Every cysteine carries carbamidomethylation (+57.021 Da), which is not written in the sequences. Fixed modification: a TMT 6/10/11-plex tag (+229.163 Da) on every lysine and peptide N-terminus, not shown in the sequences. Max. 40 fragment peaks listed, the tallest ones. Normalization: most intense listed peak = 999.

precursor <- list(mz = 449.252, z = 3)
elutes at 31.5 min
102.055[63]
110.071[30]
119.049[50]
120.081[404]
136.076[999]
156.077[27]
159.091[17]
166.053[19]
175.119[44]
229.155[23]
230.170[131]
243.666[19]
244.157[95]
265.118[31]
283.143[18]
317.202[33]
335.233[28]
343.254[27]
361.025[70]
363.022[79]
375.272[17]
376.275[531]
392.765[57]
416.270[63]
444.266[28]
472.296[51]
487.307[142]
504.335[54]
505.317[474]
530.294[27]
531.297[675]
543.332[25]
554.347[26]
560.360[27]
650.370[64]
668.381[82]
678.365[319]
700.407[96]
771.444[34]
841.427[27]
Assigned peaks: 376.275: y1, 505.317: y2, 668.381: y3, 317.202: b1, 416.270: b2, 531.297: b3, 678.365: b4, 841.427: b5, 487.307: y2-H2O, 244.157: y2-H2O++, 650.370: y3-H2O, 102.055: E immonium, 120.081: F immonium, 136.076: Y immonium, 230.170: intact tag
Putative peptide: SVDFYEK - 0.99
PTMs: only the fixed ones
Elemental formula: C57[13C]8H98N10[15N]2O18
Bond coverage: 6 of 6
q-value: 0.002
Protein: Alcohol dehydrogenase (DQK91_04400, A0A6P1ZLB7)
Residues: 133-139
Organism: Oceanidesulfovibrio marinus

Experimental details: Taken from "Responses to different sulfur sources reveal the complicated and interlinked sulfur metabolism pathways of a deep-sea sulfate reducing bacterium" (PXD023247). The sample is from Oceanidesulfovibrio marinus. Sample conditions: run type: fraction series; strain: CS1; material: cells. Digest: trypsin. The instrument was Q Exactive Plus, and the fragmentation method was HCD.